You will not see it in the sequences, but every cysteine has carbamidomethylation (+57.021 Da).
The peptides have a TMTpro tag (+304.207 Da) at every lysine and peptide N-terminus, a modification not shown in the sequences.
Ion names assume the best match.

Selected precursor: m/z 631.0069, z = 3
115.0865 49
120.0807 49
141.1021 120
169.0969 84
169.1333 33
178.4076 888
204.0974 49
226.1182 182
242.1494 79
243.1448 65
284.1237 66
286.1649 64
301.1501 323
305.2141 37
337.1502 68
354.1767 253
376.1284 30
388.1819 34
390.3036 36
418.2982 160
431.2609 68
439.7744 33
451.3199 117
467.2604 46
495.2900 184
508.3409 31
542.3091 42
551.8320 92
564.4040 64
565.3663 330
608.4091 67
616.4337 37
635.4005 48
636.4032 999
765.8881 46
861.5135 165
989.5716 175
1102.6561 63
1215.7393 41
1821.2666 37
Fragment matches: 204.0974 = y2 | 301.1501 = y3 | 388.1819 = y4 | 418.2982 = b1 | 565.3663 = b2 | 636.4032 = b3 | 861.5135 = b5 | 989.5716 = b6 | 1102.6561 = b7 | 1215.7393 = b8 | 284.1237 = y3-NH3 | 390.3036 = a1 | 608.4091 = a3 | 141.1021 = internal AP-CO | 169.0969 = internal AP | 226.1182 = internal PQ | 242.1494 = internal QI | 354.1767 = internal PQQ | 376.1284 = internal QCS | 467.2604 = internal PQQI | 120.0807 = immonium F | 305.2141 = intact tag
Match: LFAPQQILQCSPAN, 99%
Modifications: only the fixed ones; Calculated monoisotopic mass: 1889.9994 Da; Mass error: -0.3 ppm; Backbone bonds with an ion: 10 of 13; Protein: Thymidine kinase, cytosolic (TK1, P04183); Position in protein: 221-234; Measured neutral mass: 1889.999 Da; Order taken from the database: P4-Q5, Q9-C10, A13-N14

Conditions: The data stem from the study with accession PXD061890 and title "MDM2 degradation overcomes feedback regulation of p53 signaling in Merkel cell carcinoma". The biological source of the sample is Homo sapiens. Enzyme used for proteolysis: trypsin. Note that the data were acquired on Orbitrap Fusion Lumos with HCD fragmentation.